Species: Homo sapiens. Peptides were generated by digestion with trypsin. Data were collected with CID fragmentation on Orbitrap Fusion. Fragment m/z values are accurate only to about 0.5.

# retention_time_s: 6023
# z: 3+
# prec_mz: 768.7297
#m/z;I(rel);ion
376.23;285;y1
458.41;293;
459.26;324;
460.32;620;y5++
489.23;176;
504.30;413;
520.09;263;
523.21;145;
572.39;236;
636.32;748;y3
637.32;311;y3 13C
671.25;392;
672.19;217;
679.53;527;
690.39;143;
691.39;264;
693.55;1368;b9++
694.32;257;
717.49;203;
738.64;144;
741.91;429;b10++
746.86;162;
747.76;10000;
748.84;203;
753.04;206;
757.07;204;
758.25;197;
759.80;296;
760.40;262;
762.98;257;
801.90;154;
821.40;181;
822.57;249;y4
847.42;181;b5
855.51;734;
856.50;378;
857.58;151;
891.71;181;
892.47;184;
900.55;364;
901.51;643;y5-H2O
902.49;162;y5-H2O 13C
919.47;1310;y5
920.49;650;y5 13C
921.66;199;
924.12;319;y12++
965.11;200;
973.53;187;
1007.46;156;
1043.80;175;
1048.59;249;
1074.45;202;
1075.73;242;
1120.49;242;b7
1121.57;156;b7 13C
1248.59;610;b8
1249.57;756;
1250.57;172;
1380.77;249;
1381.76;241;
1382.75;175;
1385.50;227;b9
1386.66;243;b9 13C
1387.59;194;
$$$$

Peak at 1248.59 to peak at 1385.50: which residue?
Observed 136.91, residue mass 137.06, matched to histidine (H).

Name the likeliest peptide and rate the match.
1. [TMT6plex]-LDC[Carbamidomethyl]TQC[Carbamidomethyl]LQHPWLM[Oxidation]K[TMT6plex], secure, 99%

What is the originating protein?
Myosin light chain kinase, smooth muscle (MYLK, Q15746), residues 1708 to 1721.

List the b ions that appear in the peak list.
b5, b7, b8, b9 and b10.

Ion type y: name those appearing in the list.
y1, y3, y4, y5 and y12.